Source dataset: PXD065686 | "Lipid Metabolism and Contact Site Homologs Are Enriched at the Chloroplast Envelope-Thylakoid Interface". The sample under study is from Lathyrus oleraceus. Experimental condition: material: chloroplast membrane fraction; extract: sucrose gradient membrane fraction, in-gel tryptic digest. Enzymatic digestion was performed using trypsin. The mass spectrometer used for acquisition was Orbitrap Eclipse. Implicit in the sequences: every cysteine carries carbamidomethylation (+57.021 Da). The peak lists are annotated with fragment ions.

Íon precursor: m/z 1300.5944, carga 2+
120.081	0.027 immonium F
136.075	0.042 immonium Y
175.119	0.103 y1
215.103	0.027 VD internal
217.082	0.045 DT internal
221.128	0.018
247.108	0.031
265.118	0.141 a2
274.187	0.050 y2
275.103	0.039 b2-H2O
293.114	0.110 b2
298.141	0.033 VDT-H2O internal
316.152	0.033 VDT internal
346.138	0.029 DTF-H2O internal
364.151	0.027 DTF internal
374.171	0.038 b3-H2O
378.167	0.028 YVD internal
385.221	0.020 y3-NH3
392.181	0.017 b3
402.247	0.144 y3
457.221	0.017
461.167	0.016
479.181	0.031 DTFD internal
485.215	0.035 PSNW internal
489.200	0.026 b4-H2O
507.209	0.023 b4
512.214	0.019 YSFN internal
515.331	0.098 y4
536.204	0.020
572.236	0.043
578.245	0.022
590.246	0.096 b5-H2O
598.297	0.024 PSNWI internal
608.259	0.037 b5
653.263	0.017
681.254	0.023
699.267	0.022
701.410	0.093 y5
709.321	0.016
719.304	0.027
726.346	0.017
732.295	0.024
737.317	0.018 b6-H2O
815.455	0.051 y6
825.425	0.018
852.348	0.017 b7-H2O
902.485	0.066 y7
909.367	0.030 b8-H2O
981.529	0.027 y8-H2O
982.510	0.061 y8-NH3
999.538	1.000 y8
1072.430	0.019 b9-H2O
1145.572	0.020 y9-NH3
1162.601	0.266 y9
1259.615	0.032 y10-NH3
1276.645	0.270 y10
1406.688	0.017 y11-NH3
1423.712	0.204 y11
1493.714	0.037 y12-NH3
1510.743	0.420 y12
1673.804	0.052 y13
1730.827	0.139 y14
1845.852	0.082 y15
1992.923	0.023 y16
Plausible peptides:
  EYVDTFDGYSFNYPSNWIQVR, probability 99%
Modified residues: none; Chemical formula: C121H162N28O37; Theoretical neutral mass: 2599.1656 Da; Precursor error: +3.3 ppm; Matched intensity: 93%; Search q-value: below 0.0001; Protein: PsbP domain-containing protein 1 (KIW84_030677, A0A9D5AUA0); Location: 72-92; Taxon: Pisum sativum; Order taken from the database: E1-Y2